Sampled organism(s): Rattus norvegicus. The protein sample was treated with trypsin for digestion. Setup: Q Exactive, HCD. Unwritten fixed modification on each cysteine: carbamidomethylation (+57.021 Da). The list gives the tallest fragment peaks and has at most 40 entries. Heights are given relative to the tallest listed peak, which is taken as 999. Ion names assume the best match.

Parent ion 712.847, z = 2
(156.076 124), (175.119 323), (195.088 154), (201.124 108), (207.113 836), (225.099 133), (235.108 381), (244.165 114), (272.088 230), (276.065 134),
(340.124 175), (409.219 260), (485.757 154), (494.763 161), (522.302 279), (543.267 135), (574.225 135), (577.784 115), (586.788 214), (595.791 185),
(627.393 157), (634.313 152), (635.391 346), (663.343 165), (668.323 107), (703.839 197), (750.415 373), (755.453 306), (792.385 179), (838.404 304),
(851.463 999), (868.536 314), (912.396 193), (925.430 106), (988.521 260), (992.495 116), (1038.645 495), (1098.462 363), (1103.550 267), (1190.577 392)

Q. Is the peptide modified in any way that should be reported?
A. Yes. To report: deamidation on N4.

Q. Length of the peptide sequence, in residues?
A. Residue count: 12.

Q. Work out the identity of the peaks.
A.
175.12,y1 +R
409.22,y3 +SF
522.30,y4 +I
635.39,y5 +I
750.42,y6 +D
851.46,y7 +T
988.52,y8 +H
494.76,y8^2
1103.55,y9 +N[+0.9840]
1190.58,y10 +S
595.79,y10^2
235.11,b2 +AY
574.23,b5 +SN[+0.9840]H
485.76,y8-H2O^2
543.27,y9-H2O^2
586.79,y10-H2O^2
668.32,y11-H2O^2
207.11,a2
703.84,p-H2O^2
201.12,internal-IS
340.12,internal-SN[+0.9840]H

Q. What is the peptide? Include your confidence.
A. AYSN[+0.9840]HTDIISFR (0.99)

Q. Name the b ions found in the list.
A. b2 and b5.

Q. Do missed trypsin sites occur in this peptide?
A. Zero.

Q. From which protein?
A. Alanine--glyoxylate aminotransferase 2, mitochondrial (Agxt2, Q64565), residues 181 to 192.

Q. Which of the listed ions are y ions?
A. y1, y3, y4, y5, y6, y7, y8, y9 and y10.